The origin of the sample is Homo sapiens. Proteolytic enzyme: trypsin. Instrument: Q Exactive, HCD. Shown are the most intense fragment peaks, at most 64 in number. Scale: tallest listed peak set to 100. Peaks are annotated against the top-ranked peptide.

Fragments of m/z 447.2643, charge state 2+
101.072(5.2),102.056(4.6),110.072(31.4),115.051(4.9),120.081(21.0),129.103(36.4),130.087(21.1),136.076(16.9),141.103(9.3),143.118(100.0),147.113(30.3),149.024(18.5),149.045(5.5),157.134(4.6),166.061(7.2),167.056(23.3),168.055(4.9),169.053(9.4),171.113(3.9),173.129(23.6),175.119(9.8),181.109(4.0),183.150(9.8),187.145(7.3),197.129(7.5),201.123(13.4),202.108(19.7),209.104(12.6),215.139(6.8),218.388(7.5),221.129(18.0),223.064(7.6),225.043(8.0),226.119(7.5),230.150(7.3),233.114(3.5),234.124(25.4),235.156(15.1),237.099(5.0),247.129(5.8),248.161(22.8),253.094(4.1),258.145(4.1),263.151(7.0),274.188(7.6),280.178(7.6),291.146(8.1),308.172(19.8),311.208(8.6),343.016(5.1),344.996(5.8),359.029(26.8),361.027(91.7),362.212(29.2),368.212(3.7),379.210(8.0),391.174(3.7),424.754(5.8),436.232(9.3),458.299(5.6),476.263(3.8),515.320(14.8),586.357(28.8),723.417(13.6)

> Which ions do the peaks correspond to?
147.113 (y1 +K), 248.161 (y2 +T), 458.299 (y4 +PI), 515.320 (y5 +G), 586.357 (y6 +A), 723.417 (y7 +H), 362.212 (y7^2), 171.113 (b1 +[+57.0215]-I), 308.172 (b2 +H), 379.210 (b3 +A), 436.232 (b4 +G), 129.103 (y1-18), 130.087 (y1-17), 230.150 (y2-18), 143.118 (a1), 280.178 (a2), 226.119 (internal-AGP), 110.072 (imm. H)

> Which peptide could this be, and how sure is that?
[+57.0215]-IHAGPITK
Estimated probability: 90%